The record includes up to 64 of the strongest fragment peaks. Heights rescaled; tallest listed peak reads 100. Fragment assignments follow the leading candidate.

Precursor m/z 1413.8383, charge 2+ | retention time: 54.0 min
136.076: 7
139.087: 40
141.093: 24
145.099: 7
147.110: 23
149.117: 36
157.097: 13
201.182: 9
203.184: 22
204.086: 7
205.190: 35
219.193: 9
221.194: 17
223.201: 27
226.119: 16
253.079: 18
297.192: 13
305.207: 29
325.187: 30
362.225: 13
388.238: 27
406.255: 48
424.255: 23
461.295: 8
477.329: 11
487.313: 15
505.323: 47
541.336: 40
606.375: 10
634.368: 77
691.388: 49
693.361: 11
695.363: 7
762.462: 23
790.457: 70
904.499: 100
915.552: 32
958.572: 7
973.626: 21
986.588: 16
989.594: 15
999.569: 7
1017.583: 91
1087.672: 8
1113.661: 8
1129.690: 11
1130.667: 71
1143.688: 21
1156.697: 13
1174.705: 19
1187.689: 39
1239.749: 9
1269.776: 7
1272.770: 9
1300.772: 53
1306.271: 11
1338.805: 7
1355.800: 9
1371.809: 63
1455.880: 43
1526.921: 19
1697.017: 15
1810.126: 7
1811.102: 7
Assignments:
y6 541.34
y7 973.63
y8 1087.67
y9 1174.71
y12 1455.88
y13 1526.92
y15 1697.02
b1 406.26
b2 505.32
b3 634.37
b4 691.39
b5 790.46
b6 904.50
b7 1017.58
b8 1130.67
b9 1187.69
b10 1300.77
b11 1371.81
b17²⁺ 1143.69
y9-H2O 1156.70
y10-H2O 1269.78
b2-H2O 487.31
b7-H2O 999.57
a2 477.33
a3 606.38
a5 762.46
a7 989.59
a10 1272.77
internal-GV 157.10
internal-PGA 226.12
internal-PGAV 325.19
internal-PGAVV 424.26
internal-PAISNK(+304.21) 915.55
Candidate: (+304.21)-TVEGVNIIGLAPAISNK(+304.21)PGAVVV, almost certain, 99%
Monoisotopic mass: 2825.6840 Da | Protein: Peptidase M28 domain-containing protein (C7M84_012066, A0A423SZU1) | Residues: 85-107 | Taxon: Penaeus vannamei | Precursor neutral mass: 2825.662 Da | Termini: one end was not made by the enzyme

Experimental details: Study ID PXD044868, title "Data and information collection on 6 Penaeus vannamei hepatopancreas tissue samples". Sample organism: Penaeus vannamei. The sample: material: hepatopancreas; treatment: white spot syndrome virus infection; time: 12 h post infection. Proteolytic enzyme: trypsin. Acquired on Q Exactive HF.